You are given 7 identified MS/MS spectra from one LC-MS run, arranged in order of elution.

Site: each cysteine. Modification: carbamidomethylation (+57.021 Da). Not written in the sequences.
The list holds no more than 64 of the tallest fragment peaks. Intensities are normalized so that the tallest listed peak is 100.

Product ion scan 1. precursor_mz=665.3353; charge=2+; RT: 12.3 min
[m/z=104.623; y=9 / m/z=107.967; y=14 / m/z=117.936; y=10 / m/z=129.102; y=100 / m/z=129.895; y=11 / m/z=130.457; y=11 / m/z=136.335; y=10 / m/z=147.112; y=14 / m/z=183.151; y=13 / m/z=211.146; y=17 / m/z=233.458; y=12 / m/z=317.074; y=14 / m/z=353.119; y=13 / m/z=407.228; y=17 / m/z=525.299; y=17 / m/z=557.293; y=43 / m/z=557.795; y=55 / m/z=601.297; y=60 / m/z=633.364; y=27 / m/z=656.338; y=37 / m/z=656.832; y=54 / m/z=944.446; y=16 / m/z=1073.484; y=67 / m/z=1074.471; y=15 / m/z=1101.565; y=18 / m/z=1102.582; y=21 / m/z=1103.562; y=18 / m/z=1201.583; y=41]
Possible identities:
1. KKEGETVEPYK + a sodium ion in place of a proton (+21.982 Da) (site open) 0.90
Assignments: {"y1-H2O": 129.102, "y1": 147.112, "y3": 407.228, "y10^2+": 601.297, "prec-H2O^2+": 656.338, "prec-NH3^2+": 656.832, "y8": 944.446, "y9": 1073.484, "y10": 1201.583}

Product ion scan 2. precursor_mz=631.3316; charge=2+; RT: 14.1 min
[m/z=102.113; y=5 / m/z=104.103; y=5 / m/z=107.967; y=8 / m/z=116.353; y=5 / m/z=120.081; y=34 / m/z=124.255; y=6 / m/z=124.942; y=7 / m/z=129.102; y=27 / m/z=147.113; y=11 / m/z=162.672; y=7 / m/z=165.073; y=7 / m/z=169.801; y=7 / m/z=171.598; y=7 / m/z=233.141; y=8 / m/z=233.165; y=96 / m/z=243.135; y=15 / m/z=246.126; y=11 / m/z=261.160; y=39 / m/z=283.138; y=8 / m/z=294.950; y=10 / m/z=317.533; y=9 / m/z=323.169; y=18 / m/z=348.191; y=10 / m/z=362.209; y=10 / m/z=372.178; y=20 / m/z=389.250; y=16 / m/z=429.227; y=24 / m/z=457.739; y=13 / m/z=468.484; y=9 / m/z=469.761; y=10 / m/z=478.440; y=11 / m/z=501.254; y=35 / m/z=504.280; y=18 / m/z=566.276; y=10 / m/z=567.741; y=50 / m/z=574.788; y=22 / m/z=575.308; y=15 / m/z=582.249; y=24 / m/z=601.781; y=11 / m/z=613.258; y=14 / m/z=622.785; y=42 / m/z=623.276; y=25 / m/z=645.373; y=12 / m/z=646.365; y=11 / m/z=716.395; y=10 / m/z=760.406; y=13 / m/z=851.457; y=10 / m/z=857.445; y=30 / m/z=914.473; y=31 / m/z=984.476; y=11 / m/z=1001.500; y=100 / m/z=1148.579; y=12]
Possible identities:
1. LFSGPNAAN(deam)NKK 0.90
2. LFSGPN(deam)AANNKK 0.10
Assignments for the first candidate: {"Imm-F": 120.081, "y1-H2O": 129.102, "y1": 147.113, "a2": 233.165, "b2": 261.160, "int. PNA": 283.138, "b3": 348.191, "y3": 389.250, "y8^2+": 429.227, "y9^2+": 457.739, "y10^2+": 501.254, "y4": 504.280, "y11-NH3^2+": 566.276, "y11^2+": 574.788, "y5": 575.308, "y7": 760.406, "y8": 857.445, "y9": 914.473, "y10-NH3": 984.476, "y10": 1001.500, "y11": 1148.579}

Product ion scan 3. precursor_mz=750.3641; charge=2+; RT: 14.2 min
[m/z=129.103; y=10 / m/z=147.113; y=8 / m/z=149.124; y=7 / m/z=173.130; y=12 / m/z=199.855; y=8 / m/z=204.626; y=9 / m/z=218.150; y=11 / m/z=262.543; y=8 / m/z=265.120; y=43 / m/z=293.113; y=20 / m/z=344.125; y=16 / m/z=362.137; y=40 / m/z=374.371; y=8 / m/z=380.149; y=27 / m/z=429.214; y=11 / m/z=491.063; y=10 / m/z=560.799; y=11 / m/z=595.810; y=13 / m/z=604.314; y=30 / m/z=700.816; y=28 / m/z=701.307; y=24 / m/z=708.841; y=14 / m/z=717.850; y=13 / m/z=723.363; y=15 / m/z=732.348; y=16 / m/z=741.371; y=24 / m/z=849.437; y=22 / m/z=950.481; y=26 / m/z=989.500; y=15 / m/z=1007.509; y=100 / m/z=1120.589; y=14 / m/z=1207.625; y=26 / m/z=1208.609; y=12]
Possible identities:
1. EYSIGTGSTKQ(deam)EAK 0.90
Assignments: {"y1-H2O": 129.103, "y1": 147.113, "y2": 218.150, "a2": 265.120, "b2": 293.113, "b3-H2O": 362.137, "b3": 380.149, "y11^2+": 560.799, "y12-NH3^2+": 595.810, "y12^2+": 604.314, "prec-H2O^2+": 741.371, "y8": 849.437, "y9": 950.481, "y10-H2O": 989.500, "y10": 1007.509, "y11": 1120.589, "y12": 1207.625}

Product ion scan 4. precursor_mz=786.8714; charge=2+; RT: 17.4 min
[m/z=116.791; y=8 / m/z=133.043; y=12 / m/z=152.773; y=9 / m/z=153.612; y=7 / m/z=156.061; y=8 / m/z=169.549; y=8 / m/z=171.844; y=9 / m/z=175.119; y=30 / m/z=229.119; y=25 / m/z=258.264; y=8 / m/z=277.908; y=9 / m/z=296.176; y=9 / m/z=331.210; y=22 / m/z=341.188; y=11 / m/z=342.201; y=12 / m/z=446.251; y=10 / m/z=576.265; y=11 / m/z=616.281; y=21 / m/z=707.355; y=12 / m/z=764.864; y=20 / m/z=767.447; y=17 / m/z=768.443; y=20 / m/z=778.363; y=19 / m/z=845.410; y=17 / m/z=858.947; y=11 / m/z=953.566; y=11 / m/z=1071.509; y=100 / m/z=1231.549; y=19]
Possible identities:
1. EVLCPESQSPN(deam)GVR 0.85
2. anything else 0.15
Assignments: {"Imm-C(cam)": 133.043, "y1": 175.119, "b2": 229.119, "y3": 331.210, "b3": 342.201, "y11^2+": 616.281, "prec-NH3^2+": 778.363, "y8": 845.410, "y10": 1071.509, "y11": 1231.549}

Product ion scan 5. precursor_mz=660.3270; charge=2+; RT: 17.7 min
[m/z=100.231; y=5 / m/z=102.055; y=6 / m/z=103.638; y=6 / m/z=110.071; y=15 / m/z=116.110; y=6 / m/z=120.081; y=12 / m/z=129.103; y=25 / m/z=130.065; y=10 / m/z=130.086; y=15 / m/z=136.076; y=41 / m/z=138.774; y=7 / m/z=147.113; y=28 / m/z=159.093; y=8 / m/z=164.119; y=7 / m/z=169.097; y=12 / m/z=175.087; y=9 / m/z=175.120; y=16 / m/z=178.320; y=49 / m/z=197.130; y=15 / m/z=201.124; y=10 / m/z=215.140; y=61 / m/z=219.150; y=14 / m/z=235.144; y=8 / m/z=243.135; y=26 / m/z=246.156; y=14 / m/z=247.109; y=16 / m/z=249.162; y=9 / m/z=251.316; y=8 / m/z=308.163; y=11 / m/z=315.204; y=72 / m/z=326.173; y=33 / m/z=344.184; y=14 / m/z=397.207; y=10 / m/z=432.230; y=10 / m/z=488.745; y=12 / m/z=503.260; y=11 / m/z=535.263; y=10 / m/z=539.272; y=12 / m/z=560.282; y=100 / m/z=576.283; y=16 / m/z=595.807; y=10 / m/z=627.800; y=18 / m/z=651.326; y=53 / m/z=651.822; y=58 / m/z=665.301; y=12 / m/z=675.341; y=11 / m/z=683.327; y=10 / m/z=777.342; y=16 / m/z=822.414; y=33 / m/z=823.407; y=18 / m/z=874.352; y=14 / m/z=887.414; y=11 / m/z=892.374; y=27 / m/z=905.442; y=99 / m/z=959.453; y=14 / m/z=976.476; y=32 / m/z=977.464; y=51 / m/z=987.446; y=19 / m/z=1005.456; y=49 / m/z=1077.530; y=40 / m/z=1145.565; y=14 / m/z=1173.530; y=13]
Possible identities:
1. ELTAPDENIPAK plus a sodium ion in place of a proton (+21.982 Da), site not determined 0.90
Assignments: {"a1": 102.055, "y1-H2O": 129.103, "y1-NH3": 130.086, "y1": 147.113, "int. AP": 169.097, "y2-NH3": 201.124, "a2": 215.140, "b2": 243.135, "y3": 315.204, "b3-H2O": 326.173, "b3": 344.184, "b4-H2O": 397.207, "y9^2+": 488.745, "y10^2+": 539.272, "y11^2+": 595.807, "prec-H2O^2+": 651.326, "prec-NH3^2+": 651.822, "b8-H2O": 874.352, "y8-H2O": 887.414, "b8": 892.374, "y8": 905.442, "y9-NH3": 959.453, "y9": 976.476, "a9": 977.464, "b9-H2O": 987.446, "b9": 1005.456, "y10": 1077.530, "b11": 1173.530}

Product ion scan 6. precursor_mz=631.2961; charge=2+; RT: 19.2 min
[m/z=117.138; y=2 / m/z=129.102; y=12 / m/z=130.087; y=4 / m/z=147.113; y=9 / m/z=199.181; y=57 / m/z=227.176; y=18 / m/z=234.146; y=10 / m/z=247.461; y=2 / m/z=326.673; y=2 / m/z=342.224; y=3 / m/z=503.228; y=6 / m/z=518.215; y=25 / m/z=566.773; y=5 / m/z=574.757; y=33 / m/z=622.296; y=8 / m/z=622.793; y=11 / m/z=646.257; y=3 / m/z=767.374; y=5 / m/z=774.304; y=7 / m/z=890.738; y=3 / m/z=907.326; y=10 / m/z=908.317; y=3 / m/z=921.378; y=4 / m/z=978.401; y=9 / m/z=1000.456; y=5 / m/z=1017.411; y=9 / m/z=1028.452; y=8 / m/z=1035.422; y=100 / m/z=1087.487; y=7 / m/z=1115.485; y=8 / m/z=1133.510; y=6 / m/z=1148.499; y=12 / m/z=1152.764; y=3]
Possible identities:
1. LLGGFQETCSK, carrying a sodium ion in place of a proton (+21.982 Da) at an undetermined site 0.90
Assignments: {"y1-H2O": 129.102, "y1-NH3": 130.087, "y1": 147.113, "a2": 199.181, "b2": 227.176, "y2": 234.146, "y9^2+": 518.215, "y10^2+": 574.757, "prec-H2O^2+": 622.296, "prec-H2O^2+ iso1": 622.793, "b7": 767.374, "y6": 774.304, "y7": 921.378, "y8": 978.401, "a9": 1000.456, "y9-H2O": 1017.411, "b9": 1028.452, "y9": 1035.422, "a10": 1087.487, "b10": 1115.485, "y10": 1148.499}

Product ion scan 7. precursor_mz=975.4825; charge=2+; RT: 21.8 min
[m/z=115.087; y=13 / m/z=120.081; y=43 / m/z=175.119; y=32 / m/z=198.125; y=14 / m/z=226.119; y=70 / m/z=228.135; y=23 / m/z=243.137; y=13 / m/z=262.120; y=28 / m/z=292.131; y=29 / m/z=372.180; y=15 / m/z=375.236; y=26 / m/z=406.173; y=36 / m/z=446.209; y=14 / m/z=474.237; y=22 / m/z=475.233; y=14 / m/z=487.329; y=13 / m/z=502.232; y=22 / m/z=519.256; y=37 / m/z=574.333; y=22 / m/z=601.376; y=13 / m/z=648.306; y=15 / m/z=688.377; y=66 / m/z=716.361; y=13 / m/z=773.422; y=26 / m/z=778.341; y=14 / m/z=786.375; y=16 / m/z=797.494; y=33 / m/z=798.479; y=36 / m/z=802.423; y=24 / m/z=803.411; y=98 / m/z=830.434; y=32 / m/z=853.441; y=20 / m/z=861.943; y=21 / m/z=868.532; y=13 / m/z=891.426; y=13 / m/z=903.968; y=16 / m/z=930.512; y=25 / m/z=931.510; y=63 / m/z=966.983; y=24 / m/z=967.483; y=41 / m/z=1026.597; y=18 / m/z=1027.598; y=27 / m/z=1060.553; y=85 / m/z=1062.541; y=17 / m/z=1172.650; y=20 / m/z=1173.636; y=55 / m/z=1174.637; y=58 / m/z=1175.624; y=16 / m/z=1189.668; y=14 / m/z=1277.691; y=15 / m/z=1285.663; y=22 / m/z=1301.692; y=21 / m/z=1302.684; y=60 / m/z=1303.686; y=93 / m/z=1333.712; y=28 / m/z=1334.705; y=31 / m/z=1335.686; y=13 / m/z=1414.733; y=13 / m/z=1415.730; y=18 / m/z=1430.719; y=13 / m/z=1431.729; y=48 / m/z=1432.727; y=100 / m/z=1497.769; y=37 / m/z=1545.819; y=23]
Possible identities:
1. SGFNLEELEKN(deam)NAQSIR 0.95
Assignments: {"Imm-F": 120.081, "y1": 175.119, "int. NL": 228.135, "int. LE": 243.137, "int. FN": 262.120, "b3": 292.131, "int. LEE": 372.180, "y3": 375.236, "b4": 406.173, "b5-NH3": 502.232, "b5": 519.256, "y5": 574.333, "b6": 648.306, "y6": 688.377, "y12^2+": 716.361, "y7-NH3": 786.375, "y7": 803.411, "y8": 931.510, "prec-NH3^2+": 966.983, "prec-NH3^2+ iso1": 967.483, "y9": 1060.553, "y10": 1173.636, "y10 iso1": 1174.637, "y11-NH3": 1285.663, "y11": 1302.684, "y11 iso1": 1303.686, "y12": 1431.729}

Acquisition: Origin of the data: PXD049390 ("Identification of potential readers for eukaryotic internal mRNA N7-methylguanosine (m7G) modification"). The specimen is from Homo sapiens. Experimental condition: strain: HepG2; material: cell lysate; extract: biotinylated RNA probe streptavidin pull-down; fraction: gel band 04. Enzymatic digestion was performed using trypsin. The instrument was Orbitrap Fusion Lumos.